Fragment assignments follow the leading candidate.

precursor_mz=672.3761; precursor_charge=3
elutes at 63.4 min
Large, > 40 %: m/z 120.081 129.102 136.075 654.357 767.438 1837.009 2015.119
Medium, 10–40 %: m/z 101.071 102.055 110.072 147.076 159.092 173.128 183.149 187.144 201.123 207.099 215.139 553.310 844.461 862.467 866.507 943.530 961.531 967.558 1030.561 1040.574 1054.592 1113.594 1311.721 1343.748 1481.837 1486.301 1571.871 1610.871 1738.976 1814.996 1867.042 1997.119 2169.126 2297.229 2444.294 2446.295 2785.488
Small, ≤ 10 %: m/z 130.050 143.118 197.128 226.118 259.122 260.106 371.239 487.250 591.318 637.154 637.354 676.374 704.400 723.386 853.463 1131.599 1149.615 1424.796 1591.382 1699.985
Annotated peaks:
- 553.310: y4
- 654.357: y5 +T
- 767.438: y6 +L
- 866.507: y7 +V
- 967.558: y8 +T
- 1054.592: y9 +S
- 1311.721: y12 +ASV
- 1424.796: y13 +L
- 1571.871: y14 +F
- 1699.985: y15 +K
- 1814.996: y16 +D
- 201.123: b2 +SL
- 591.318: b5 +DKF
- 704.400: b6 +L
- 862.467: b8 +AS
- 961.531: b9 +V
- 1149.615: b11 +ST
- 844.461: b8-H2O
- 943.530: b9-H2O
- 1030.561: b10-H2O
- 1131.599: b11-H2O
- 1343.748: b13-H2O
- 723.386: b14-NH3^2
- 173.128: a2
- 2015.119: parent
- 187.144: internal LT-CO
- 197.128: internal LT-H2O
- 215.139: internal LT
- 120.081: imm(F)
- 136.075: imm(Y)
Top hit: SLDKFLASVSTVLTSKYR
Assignment confidence: 0.50
Other possibilities: SLDKFIASVSTVLTSKYR 0.50
The I/L forms fit the peaks equally well.
Precursor neutral mass: 2014.106 Da

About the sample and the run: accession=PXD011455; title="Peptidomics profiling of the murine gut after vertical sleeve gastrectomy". Sample source (organism): Mus musculus. Experimental condition: extract: 80% acetonitrile supernatant, HLB solid phase extraction, reduced and alkylated peptides. Digestion enzyme: none used. Measurements were performed with Q Exactive as the instrument.